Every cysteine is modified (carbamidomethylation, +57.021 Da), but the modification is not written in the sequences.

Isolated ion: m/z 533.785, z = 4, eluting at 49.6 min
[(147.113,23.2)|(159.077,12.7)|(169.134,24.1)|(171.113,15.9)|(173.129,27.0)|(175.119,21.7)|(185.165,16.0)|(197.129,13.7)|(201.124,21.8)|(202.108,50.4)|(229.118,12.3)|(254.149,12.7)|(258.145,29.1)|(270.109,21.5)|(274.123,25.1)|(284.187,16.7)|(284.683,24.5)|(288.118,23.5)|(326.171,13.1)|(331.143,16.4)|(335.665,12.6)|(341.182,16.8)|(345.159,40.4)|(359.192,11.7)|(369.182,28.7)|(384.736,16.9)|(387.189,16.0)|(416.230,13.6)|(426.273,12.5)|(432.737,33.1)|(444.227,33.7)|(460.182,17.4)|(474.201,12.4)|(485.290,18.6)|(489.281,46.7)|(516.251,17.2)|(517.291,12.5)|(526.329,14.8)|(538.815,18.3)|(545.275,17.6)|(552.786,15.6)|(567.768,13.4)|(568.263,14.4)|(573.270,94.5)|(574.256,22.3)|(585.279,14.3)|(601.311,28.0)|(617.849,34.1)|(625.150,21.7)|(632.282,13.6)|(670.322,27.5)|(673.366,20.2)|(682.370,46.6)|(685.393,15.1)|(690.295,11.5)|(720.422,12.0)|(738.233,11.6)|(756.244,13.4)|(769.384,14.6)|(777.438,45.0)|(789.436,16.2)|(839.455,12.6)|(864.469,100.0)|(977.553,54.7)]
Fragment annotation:
m/z 147.11: y1 +K
m/z 720.42: y7
m/z 777.44: y8 +G
m/z 864.47: y9 +S
m/z 432.74: y9²⁺
m/z 977.55: y10 +L
m/z 489.28: y10²⁺
m/z 538.82: y11²⁺ +V
m/z 617.85: y13²⁺ +SA
m/z 682.37: y14²⁺ +E
m/z 274.12: b2 +LC
m/z 345.16: b3 +A
m/z 444.23: b4 +V
m/z 573.27: b5 +E
m/z 670.32: b6 +P
m/z 769.38: b7 +V
m/z 673.37: y14-H2O²⁺
m/z 416.23: a4
m/z 545.28: a5
m/z 159.08: SA internal
m/z 169.13: PV-CO internal
m/z 171.11: AV internal
m/z 173.13: LS-CO internal
m/z 197.13: PV internal
m/z 201.12: LS internal
m/z 229.12: VE internal
m/z 258.15: SAV internal
m/z 270.11: ESA-H2O internal
m/z 288.12: ESA internal
m/z 326.17: VEP internal
m/z 331.14: CAV internal
m/z 387.19: VESA internal
m/z 460.18: CAVE internal
Proposed peptide: LCAVEPVESAVLSGGKPGPHK
Est. probability: 99%
Other contenders: none
PTMs: only the fixed ones | Calculated monoisotopic mass: 2131.1096 Da | Explained intensity: 64% | Bond coverage: 13 of 20 | Observed mass: 2131.111 Da | Order taken from the database: L1-C2, S9-A10, G15-H20

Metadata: The specimen is from Ectocarpus siliculosus. Sample conditions: strain: Ec32; material: histones from isolated nuclei; extract: acid-extracted histones, SDS-PAGE gel band, protease digest. enzyme=trypsin. How were the spectra acquired? On Q Exactive HF-X, using HCD.